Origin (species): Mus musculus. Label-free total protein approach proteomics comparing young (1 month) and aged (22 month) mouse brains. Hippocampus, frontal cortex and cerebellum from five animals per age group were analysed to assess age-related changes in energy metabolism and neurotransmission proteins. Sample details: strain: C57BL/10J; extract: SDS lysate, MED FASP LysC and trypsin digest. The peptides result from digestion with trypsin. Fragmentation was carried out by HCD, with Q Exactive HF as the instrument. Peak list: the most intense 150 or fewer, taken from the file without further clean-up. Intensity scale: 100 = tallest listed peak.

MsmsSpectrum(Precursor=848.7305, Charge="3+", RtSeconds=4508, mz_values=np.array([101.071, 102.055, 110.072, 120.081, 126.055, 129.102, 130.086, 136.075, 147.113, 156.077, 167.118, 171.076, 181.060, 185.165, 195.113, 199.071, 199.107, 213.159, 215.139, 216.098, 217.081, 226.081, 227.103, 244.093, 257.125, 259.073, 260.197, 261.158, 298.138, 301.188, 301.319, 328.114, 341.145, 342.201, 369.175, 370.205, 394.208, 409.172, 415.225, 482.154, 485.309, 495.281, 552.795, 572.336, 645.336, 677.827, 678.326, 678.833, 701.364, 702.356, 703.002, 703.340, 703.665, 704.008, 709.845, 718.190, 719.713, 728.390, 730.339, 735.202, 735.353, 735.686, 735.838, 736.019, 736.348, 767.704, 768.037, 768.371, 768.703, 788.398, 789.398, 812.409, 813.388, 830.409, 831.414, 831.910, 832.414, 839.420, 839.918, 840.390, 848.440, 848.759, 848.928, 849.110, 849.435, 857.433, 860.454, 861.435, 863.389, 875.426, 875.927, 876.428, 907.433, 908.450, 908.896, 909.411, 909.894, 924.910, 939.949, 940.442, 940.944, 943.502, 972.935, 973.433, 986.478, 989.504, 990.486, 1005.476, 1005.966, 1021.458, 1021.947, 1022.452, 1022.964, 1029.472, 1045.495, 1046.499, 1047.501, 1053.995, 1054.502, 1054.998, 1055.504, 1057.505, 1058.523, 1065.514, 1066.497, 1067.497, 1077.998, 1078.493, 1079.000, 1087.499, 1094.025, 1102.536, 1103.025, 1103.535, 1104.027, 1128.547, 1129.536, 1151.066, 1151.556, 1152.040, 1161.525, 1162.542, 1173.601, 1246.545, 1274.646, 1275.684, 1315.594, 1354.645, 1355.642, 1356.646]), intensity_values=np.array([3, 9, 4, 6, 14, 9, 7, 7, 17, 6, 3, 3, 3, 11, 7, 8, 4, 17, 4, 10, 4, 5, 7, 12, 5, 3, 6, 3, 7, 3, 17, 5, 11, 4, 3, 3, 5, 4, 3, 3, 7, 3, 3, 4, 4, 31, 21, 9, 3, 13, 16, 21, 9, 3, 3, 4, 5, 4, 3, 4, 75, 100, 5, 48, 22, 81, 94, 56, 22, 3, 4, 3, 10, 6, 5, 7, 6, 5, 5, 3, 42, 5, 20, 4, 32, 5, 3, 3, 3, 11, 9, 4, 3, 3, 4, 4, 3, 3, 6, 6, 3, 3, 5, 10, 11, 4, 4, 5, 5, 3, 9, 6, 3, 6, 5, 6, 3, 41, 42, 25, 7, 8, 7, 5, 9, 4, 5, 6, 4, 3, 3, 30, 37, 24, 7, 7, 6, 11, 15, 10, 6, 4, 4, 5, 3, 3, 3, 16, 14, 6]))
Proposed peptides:
#1 NEPPPMESPFQGEDRNFSPQIK (confidence 0.99)
Modified residues: none
Molecular formula: C111H166N30O37S
Theoretical neutral mass: 2543.1751 Da
Error: -2.1 ppm
Share of listed intensity explained: 52%
Cleavages seen: 14 of 21
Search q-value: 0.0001
Organism: Mus musculus
Neutral mass: 2543.170 Da
Annotation: Q immonium (101.071) | E immonium (102.055) | F immonium (120.081) | y1-H2O (129.102) | y1-NH3 (130.086) | y1 (147.113) | a2 (216.098) | b2-H2O (226.081) | b2 (244.093) | y2 (260.197) | b3 (341.145) | y4 (485.309) | y8^2+ (495.281) | y9^2+ (552.795) | y5 (572.336) | y12^2+ (709.845) | y19^3+ (735.353) | y19^3+ M+1 (735.686) | y19^3+ M+2 (736.019) | y19^3+ M+3 (736.348) | y20^3+ (767.704) | y20^3+ M+1 (768.037) | y20^3+ M+2 (768.371) | y20^3+ M+3 (768.703) | y14^2+ (831.910) | y14^2+ M+1 (832.414) | y15^2+ (875.426) | y15^2+ M+1 (875.927) | y15^2+ M+2 (876.428) | y16^2+ (939.949) | y16^2+ M+1 (940.442) | y16^2+ M+2 (940.944) | y17^2+ (1005.476) | b18-H2O^2+ (1021.458) | b18-NH3^2+ (1021.947) | b18-NH3^2+ M+1 (1022.452) | y18-NH3^2+ (1045.495) | y18^2+ (1053.995) | y18^2+ M+1 (1054.502) | y18^2+ M+2 (1054.998) | y18^2+ M+3 (1055.504) | y19-NH3^2+ (1094.025) | y19^2+ (1102.536) | y20^2+ (1151.066)